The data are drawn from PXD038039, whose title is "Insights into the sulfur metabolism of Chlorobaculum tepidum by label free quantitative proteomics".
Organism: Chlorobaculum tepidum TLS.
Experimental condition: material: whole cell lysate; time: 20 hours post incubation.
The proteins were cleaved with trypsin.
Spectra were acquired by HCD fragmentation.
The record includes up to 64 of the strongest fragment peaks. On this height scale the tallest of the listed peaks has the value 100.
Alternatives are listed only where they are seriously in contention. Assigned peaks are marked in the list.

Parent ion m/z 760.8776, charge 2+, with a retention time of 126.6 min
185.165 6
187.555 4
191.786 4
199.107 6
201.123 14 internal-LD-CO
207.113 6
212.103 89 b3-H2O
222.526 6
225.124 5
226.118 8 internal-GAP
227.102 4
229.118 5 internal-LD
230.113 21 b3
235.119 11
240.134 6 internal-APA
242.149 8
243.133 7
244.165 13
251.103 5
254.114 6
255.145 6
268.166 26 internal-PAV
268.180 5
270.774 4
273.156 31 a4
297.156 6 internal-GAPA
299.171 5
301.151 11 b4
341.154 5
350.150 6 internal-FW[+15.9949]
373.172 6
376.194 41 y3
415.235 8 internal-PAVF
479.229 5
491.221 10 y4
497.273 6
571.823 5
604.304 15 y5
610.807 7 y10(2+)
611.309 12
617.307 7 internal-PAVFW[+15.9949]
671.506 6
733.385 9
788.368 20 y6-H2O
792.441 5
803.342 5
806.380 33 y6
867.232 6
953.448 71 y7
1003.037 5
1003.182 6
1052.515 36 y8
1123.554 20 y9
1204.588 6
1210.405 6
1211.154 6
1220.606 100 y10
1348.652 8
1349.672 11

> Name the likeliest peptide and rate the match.
#1 ATGAPAVFW[+15.9949]LDSNR, high

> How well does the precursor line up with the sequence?
The calculated m/z comes out at 760.8782, for an error of -0.9 ppm.

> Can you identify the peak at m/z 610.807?
Ion: y10(2+). m/z: 610.807. Corresponds to the last 10 residues (PAVFWLDSNR), charge 2+.

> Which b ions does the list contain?
b3 and b4.

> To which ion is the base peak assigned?
Ion: y10. m/z: 1220.606. Corresponds to the last 10 residues (PAVFWLDSNR), charge 1+.